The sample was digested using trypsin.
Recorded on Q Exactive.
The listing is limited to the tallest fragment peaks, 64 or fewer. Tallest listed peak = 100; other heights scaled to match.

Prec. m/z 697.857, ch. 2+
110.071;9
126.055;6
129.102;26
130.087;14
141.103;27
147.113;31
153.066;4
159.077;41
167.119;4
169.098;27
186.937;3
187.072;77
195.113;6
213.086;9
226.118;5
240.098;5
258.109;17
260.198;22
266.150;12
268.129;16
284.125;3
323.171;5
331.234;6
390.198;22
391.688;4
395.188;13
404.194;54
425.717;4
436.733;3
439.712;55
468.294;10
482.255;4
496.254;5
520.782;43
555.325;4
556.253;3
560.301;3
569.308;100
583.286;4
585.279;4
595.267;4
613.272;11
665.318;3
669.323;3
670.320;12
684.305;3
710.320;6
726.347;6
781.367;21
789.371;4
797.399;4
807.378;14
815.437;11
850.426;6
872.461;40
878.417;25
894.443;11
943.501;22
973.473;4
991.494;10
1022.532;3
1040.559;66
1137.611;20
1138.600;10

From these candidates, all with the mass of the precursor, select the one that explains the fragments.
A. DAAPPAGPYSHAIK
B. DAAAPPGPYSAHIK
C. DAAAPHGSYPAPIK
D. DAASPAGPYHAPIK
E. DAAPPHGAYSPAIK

Choose A, DAAPPAGPYSHAIK.

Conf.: very strong, 99%
Ions assigned: {"Imm-H": 110.071, "y1-H2O": 129.102, "y1-NH3": 130.087, "int. AP-CO": 141.103, "y1": 147.113, "a2": 159.077, "int. PP-CO": 167.119, "int. AP": 169.098, "b2": 187.072, "int. PP": 195.113, "int. PAG": 226.118, "b3-H2O": 240.098, "b3": 258.109, "y2": 260.198, "int. APP": 266.150, "int. PPAG": 323.171, "y3": 331.234, "y8^2": 436.733, "y4": 468.294, "y10^2": 520.782, "y5": 555.325, "int. PYSHA": 556.253, "y11-H2O^2": 560.301, "y11^2": 569.308, "int. PPAGPY": 583.286, "y7": 815.437, "y8": 872.461, "y9": 943.501, "y10-H2O": 1022.532, "y10": 1040.559, "y11": 1137.611}